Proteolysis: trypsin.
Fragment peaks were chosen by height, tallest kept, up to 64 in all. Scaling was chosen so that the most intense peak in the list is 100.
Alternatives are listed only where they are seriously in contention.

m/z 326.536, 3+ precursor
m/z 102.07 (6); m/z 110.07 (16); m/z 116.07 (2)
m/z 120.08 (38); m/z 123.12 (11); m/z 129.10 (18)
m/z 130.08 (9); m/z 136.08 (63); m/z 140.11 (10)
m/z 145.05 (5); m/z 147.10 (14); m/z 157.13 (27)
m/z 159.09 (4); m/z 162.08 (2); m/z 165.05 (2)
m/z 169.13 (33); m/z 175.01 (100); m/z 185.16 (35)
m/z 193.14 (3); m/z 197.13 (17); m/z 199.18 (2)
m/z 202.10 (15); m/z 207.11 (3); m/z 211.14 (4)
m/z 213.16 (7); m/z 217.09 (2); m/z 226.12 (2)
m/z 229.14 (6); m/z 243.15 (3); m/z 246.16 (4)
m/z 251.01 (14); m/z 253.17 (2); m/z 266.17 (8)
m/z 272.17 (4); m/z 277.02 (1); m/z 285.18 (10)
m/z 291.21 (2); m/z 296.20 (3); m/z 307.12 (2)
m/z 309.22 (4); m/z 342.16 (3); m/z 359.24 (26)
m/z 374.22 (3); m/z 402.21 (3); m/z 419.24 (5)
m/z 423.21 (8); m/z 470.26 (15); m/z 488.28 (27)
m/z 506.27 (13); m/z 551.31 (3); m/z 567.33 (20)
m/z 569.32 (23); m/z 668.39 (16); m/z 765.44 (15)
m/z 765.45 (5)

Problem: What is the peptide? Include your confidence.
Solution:
* VLPVVWHK, 0.98

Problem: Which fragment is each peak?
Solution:
- 110.07: Imm-H
- 129.10: y1-H2O
- 159.09: Imm-W
- 185.16: a2
- 213.16: b2
- 551.31: y4-H2O
- 569.32: y4
- 668.39: y5
- 765.44: y6

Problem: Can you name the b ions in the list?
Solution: b2.

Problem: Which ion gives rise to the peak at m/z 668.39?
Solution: m/z 668.39 is assigned as y5, that is, the last 5 residues (VVWHK), charge 1+.

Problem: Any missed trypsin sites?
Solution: The peptide contains none.

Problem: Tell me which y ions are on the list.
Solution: y4, y5 and y6.